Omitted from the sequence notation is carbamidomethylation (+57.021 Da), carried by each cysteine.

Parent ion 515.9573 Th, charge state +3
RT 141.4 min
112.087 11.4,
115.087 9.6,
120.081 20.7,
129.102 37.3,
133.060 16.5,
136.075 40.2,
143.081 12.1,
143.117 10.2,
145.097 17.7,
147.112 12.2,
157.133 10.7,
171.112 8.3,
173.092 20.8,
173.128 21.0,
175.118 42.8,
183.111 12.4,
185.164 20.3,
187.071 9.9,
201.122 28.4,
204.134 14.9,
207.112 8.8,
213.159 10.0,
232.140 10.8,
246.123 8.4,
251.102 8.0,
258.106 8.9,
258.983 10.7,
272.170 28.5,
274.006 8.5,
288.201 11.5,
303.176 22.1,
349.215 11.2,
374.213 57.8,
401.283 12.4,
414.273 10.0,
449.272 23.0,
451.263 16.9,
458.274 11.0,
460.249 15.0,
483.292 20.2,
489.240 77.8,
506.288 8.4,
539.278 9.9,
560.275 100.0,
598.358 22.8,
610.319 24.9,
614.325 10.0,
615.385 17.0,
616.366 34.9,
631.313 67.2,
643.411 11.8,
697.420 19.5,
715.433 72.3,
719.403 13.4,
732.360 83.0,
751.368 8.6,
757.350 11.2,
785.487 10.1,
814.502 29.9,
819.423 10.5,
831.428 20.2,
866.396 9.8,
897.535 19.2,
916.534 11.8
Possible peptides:
  KSVVTTVVTAADAAGR | confident, 99%
Mods: none
Molecular formula: C65H116N20O23
Precursor error: -1.4 ppm
Matched intensity: 64%
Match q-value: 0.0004
Observed mass: 1544.850 Da
Interpreted peaks:
- 112.087: imm. R-NH3
- 115.087: internal-AA-CO
- 143.081: internal-AA
- 145.097: internal-TA-CO
- 173.092: internal-TA
- 173.128: internal-VT-CO
- 175.118: y1+
- 183.111: internal-VT-H2O
- 187.071: internal-AD
- 201.122: internal-VT
- 232.140: y2+
- 258.106: internal-AAD
- 303.176: y3+
- 349.215: b7-H2O++
- 374.213: y4+
- 414.273: b4+
- 449.272: b9-H2O++
- 458.274: b9++
- 489.240: y5+
- 560.275: y6+
- 598.358: b6-H2O+
- 616.366: b6+
- 631.313: y7+
- 697.420: b7-H2O+
- 715.433: b7+
- 732.360: y8+
- 814.502: b8+
- 831.428: y9+
- 897.535: b9-H2O+

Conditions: Recorded for this sample: organism: Synechococcus; treatment: cyanophage infection. The proteins were cleaved with trypsin. Instrument used: Q Exactive. Fragmentation used: HCD.